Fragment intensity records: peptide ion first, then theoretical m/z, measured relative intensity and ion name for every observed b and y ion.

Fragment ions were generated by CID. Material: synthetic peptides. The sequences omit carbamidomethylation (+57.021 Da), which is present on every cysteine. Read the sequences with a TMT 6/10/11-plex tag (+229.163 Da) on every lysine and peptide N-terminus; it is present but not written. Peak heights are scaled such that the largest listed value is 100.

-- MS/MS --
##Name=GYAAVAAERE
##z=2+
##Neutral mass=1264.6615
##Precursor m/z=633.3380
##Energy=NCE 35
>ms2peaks
287.192 32 b_1
288.143 7 y_5 2+
304.162 32 y_2
433.204 7 y_3
450.255 32 b_2
504.241 18 y_4
521.292 32 b_3
559.811 100 b_9 2+
575.278 25 y_5
592.329 68 b_4
674.347 18 y_6
691.398 82 b_5
745.384 25 y_7
762.435 68 b_6
816.421 36 y_8
833.472 46 b_7
962.514 68 b_8
979.484 29 y_9

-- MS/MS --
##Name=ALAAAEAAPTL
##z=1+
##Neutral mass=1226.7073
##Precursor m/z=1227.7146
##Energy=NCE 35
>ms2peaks
414.291 4 b_2
485.328 8 b_3
556.366 12 b_4
627.403 13 b_5
756.445 32 b_6
827.482 62 b_7
898.520 100 b_8
995.572 1 b_9
1096.620 4 b_10

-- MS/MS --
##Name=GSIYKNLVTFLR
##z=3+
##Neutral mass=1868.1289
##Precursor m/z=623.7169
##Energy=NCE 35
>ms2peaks
175.119 2 y_1
287.192 4 b_1
288.203 2 y_2
374.224 8 b_2
435.271 6 y_3
487.308 15 b_3
504.318 32 b_5 2+
536.319 19 y_4
561.340 89 b_6 2+
610.390 15 y_8 2+
617.882 2 b_7 2+
635.388 16 y_5
650.371 7 b_4
667.416 100 b_8 2+
691.922 24 y_9 2+
717.940 91 b_9 2+
748.472 27 y_6
791.980 84 y_11 2+
848.016 65 b_11 2+
862.515 15 y_7
1121.672 2 b_6
1234.756 1 b_7

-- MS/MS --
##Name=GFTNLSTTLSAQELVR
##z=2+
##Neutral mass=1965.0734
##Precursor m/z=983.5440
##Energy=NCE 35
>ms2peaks
287.192 6 b_1
387.271 14 y_3
434.260 22 b_2
508.790 12 y_9 2+
516.314 6 y_4
535.308 18 b_3
602.830 1 y_11 2+
644.373 9 y_5
649.351 85 b_4
715.410 18 y_6
716.394 5 y_13 2+
762.435 61 b_5
802.442 42 y_7
849.467 40 b_6
915.526 30 y_8
950.514 21 b_7
1016.573 32 y_9
1051.562 24 b_8
1117.621 42 y_10
1164.646 28 b_9
1204.653 100 y_11
1251.678 19 b_10
1317.737 31 y_12
1322.715 9 b_11
1431.780 29 y_13
1450.774 9 b_12
1532.828 30 y_14
1579.817 16 b_13
1679.896 9 y_15
1692.901 10 b_14
1791.969 17 b_15

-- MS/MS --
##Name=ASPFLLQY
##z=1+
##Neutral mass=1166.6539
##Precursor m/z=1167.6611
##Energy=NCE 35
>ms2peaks
388.239 13 b_2
423.224 1 y_3
485.292 1 b_3
632.361 35 b_4
745.445 85 b_5
780.429 12 y_6
858.529 91 b_6
867.461 6 y_7
986.587 100 b_7

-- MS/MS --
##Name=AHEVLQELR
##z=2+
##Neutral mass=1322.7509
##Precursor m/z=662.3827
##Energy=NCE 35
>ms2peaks
273.156 11 y_4 2+
288.203 92 y_2
301.207 38 b_1
333.692 8 b_4 2+
390.234 5 b_5 2+
417.246 7 y_3
438.266 29 b_2
454.264 19 b_6 2+
512.283 18 y_8 2+
518.785 50 b_7 2+
545.304 7 y_4
567.309 67 b_3
575.327 17 b_8 2+
658.388 7 y_5
666.377 12 b_4
757.457 54 y_6
779.461 30 b_5
886.499 26 y_7
907.520 25 b_6
1023.558 58 y_8
1036.562 100 b_7
1149.646 21 b_8

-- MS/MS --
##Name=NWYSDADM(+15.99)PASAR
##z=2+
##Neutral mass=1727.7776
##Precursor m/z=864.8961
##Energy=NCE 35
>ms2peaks
501.278 8 y_5
530.292 8 b_2
648.313 58 y_6
693.356 8 b_3
834.377 42 y_8
895.415 58 b_5
1081.479 100 b_7
1199.500 8 y_11
1228.514 8 b_8

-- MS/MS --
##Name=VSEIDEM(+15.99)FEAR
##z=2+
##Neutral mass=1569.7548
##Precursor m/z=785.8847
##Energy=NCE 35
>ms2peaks
246.156 13 y_2
329.239 20 b_1
375.199 3 y_3
416.271 5 b_2
457.190 9 y_7 2+
522.267 7 y_4
545.313 28 b_3
578.253 2 y_9 2+
621.769 2 y_10 2+
658.397 17 b_4
669.302 18 y_5
773.424 100 b_5
798.345 51 y_6
902.467 45 b_6
913.372 7 y_7
1026.456 15 y_8
1049.502 23 b_7
1155.499 4 y_9
1196.571 13 b_8
1242.531 26 y_10
1325.613 20 b_9
1396.650 16 b_10

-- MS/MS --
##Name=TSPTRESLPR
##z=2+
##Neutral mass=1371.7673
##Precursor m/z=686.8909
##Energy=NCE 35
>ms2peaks
272.172 18 y_2
331.218 12 b_1
385.256 5 y_3
386.729 5 b_5 2+
418.250 18 b_2
429.743 12 y_7 2+
451.251 4 b_6 2+
472.288 100 y_4
478.270 7 y_8 2+
494.767 11 b_7 2+
515.303 9 b_3
521.786 18 y_9 2+
551.309 23 b_8 2+
599.835 61 b_9 2+
601.330 21 y_5
616.350 18 b_4
757.432 4 y_6
772.451 7 b_5
858.479 2 y_7
901.494 75 b_6
955.532 12 y_8
988.526 5 b_7
1042.564 4 y_9
1101.610 28 b_8
1198.663 23 b_9